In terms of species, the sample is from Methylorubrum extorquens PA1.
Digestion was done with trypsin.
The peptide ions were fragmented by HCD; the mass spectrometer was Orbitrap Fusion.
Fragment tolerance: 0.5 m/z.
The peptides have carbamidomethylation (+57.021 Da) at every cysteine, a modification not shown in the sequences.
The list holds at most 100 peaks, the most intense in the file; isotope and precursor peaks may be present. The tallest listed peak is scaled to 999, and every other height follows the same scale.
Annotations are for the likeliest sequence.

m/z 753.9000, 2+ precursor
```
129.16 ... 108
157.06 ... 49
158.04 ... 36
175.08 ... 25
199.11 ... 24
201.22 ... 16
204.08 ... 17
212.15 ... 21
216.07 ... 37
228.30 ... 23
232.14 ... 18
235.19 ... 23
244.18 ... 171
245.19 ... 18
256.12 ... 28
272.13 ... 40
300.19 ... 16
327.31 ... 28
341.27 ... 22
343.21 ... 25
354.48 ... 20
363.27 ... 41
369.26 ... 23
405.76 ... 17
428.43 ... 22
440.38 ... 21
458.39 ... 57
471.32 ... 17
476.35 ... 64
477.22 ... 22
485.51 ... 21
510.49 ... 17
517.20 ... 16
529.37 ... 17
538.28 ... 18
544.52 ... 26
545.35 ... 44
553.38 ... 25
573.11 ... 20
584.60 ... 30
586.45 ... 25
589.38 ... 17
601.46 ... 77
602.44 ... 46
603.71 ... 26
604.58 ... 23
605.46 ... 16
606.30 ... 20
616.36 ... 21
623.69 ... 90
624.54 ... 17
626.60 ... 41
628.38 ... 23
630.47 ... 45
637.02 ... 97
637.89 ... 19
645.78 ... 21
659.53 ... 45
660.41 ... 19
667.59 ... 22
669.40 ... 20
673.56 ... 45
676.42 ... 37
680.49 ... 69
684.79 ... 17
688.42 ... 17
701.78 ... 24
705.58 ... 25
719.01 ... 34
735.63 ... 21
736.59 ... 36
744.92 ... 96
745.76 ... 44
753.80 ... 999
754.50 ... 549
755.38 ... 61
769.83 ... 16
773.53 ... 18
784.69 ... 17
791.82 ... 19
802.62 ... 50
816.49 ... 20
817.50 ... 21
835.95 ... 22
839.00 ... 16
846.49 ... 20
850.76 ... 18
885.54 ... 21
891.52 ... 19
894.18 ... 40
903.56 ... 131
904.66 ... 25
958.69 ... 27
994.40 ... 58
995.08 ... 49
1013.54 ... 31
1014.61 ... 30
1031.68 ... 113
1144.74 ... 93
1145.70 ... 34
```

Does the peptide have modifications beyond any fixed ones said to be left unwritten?
None to report.

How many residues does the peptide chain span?
Its length is 14 residues.

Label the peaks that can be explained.
175.08 y1 +R
545.35 y5
616.36 y6 +A
673.56 y7 +G
802.62 y8 +E
903.56 y9 +T
1031.68 y10 +Q
1144.74 y11 +L
573.11 y11^2+
637.02 y12^2+ +K
680.49 y13^2+ +S
235.19 b2 +FS
363.27 b3 +K
476.35 b4 +L
705.58 b6 +QT
891.52 b8 +EG
228.30 y2-H2O
341.27 y3-H2O
458.39 b4-H2O
586.45 b5-H2O
688.42 b6-NH3
816.49 b7-H2O
817.50 b7-NH3
744.92 precursor-H2O^2+
477.22 b4 13C
904.66 y9 13C
1145.70 y11 13C

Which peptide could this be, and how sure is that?
  FSKLQTEGAGEIAR | confident, 99%

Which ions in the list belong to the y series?
y1, y5, y6, y7, y8, y9, y10, y11, y12 and y13.

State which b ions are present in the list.
b2, b3, b4, b6 and b8.

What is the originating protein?
Complex I NDUFA9 subunit family protein (KEC54_07900, A0AAX3WLL1), residues 103 to 116; number of other genes with the same peptide: 1.

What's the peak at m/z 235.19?
The ion at m/z 235.19 is b2, corresponding to the first 2 residues (FS), charge 1+.